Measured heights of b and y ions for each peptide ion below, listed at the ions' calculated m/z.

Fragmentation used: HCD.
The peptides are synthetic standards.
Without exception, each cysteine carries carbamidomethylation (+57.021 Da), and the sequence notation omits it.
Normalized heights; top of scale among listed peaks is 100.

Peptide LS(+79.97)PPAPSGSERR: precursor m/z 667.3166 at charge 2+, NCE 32
175.119 [17] "y(1)"
331.220 [13] "y(2)"
394.704 [4] "y(7)^2"
478.749 [9] "y(9)^2"
527.275 [100] "y(10)^2"
604.316 [3] "y(5)"
788.401 [16] "y(7)"
956.491 [18] "y(9)"

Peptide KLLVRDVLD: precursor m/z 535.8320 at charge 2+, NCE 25
242.186 [15] "b(2)"
247.129 [13] "y(2)"
346.197 [4] "y(3)"
355.270 [6] "b(3)"
363.237 [4] "b(6)^2"
412.771 [16] "b(7)^2"
454.339 [4] "b(4)"
469.313 [100] "b(8)^2"
610.440 [2] "b(5)"
617.325 [8] "y(5)"
716.394 [16] "y(6)"
725.467 [7] "b(6)"
824.535 [9] "b(7)"
829.478 [53] "y(7)"
937.619 [3] "b(8)"
942.562 [44] "y(8)"

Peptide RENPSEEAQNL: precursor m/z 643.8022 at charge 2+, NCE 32
132.102 [9] "y(1)"
246.145 [34] "y(2)"
286.151 [7] "b(2)"
292.643 [2] "b(5)^2"
374.203 [4] "y(3)"
400.194 [36] "b(3)"
421.686 [25] "b(7)^2"
457.204 [16] "b(8)^2"
497.247 [4] "b(4)"
521.233 [5] "b(9)^2"
578.255 [8] "b(10)^2"
584.279 [23] "b(5)"
713.321 [60] "b(6)"
842.364 [100] "b(7)"
887.411 [2] "y(8)"
913.401 [65] "b(8)"
1041.460 [83] "b(9)"
1155.503 [11] "b(10)"

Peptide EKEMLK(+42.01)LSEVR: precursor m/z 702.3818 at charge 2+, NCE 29
175.119 [17] "y(1)"
258.145 [13] "b(2)"
274.187 [32] "y(2)"
387.187 [22] "b(3)"
403.230 [11] "y(3)"
490.262 [39] "y(4)"
603.346 [59] "y(5)"
631.312 [10] "b(5)"
637.860 [25] "y(10)^2"
773.452 [78] "y(6)"
886.536 [60] "y(7)"
914.502 [10] "b(7)"
1017.576 [68] "y(8)"
1130.576 [4] "b(9)"
1146.619 [100] "y(9)"